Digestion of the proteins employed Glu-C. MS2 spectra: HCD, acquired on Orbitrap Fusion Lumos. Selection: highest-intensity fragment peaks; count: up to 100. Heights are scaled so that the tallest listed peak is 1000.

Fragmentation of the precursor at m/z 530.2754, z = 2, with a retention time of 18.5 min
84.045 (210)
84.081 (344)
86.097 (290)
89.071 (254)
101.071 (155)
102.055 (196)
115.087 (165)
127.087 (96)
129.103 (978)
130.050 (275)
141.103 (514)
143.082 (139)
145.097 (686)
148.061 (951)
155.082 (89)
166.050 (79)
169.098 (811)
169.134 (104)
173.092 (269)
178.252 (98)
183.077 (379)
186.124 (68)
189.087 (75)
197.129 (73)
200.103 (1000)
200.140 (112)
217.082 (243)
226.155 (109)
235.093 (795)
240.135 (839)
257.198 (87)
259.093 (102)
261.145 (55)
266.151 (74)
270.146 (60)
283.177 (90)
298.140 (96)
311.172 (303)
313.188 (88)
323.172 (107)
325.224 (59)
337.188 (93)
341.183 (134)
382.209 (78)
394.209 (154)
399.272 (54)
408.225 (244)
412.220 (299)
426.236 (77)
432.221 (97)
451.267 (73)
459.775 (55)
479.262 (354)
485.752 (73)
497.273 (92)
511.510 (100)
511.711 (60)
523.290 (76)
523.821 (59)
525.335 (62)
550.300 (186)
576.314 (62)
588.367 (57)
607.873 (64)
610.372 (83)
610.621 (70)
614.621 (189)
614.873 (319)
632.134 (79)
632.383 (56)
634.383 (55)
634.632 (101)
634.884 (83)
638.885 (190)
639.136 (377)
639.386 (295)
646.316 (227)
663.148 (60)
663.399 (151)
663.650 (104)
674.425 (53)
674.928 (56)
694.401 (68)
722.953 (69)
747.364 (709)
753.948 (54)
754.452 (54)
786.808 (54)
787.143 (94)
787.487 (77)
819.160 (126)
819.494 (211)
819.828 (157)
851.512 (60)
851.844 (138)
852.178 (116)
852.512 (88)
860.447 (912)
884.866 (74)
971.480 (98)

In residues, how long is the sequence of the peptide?
It has 9 residues.

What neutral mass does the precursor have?
1058.536 Da, i.e. (m/z − 1.00728) × 2.

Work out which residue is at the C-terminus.
E = glutamate.

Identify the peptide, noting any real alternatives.
1) AQITDVRQE (very strong, 99%)

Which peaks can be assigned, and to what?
[(84.045, "imm E-H2O"), (86.097, "imm L/I"), (101.071, "imm Q"), (102.055, "imm E"), (130.050, "y1-H2O"), (148.061, "y1"), (183.077, "b2-NH3"), (200.103, "b2"), (259.093, "y2-NH3"), (266.151, "y4^2"), (313.188, "b3"), (432.221, "y3"), (485.752, "y8-H2O^2"), (646.316, "y5"), (747.364, "y6"), (860.447, "y7"), (971.480, "y8-NH3")]